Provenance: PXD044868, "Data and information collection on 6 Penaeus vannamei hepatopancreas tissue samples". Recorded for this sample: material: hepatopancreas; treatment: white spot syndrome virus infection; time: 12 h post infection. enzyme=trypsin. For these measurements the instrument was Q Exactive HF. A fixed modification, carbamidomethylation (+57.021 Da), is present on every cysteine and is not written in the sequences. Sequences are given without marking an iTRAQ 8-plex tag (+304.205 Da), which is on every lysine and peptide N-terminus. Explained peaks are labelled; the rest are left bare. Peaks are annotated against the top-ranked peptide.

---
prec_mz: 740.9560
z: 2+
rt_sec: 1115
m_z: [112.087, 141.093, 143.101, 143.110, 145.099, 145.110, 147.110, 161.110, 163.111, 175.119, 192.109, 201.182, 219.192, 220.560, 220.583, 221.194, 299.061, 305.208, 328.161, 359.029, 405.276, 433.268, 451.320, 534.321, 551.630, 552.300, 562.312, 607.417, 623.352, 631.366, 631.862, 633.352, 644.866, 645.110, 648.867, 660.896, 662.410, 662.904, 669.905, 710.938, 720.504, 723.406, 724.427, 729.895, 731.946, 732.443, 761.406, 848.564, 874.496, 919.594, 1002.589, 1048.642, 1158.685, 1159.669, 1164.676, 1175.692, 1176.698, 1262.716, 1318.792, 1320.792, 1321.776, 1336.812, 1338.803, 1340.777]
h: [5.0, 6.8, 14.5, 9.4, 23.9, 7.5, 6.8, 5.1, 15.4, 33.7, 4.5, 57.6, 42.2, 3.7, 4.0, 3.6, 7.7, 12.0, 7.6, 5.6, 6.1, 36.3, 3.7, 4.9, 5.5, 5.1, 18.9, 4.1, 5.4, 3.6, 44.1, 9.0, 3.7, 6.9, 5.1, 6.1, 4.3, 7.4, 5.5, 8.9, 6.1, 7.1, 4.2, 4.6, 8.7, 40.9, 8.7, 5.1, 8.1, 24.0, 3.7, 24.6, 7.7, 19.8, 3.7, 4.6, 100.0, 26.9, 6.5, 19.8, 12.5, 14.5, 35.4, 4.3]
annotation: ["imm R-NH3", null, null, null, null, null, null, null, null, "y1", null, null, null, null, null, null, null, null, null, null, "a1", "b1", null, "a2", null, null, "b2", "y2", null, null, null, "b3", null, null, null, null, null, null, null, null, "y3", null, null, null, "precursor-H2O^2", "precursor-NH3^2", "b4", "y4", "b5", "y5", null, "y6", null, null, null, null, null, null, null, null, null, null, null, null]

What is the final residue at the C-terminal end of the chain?
R (arginine).

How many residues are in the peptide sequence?
7 residues long.

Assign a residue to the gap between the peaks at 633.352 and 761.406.
Taking the difference yields 128.054, in agreement with glutamine (Q), residue mass 128.059.

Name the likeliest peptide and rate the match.
#1 QEAQLKR	99%

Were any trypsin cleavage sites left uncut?
The missed-cleavage count is 1, with no cut after K6.

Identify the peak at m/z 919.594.
The ion y5 accounts for m/z 919.594: the last 5 residues (AQLKR), charge 1+.

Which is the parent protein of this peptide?
Cytochrome c oxidase subunit 4 (C7M84_021591, A0A423U8F6), residues 147 to 153; the same sequence is also encoded elsewhere (other genes: 1).

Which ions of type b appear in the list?
b1, b2, b3, b4 and b5.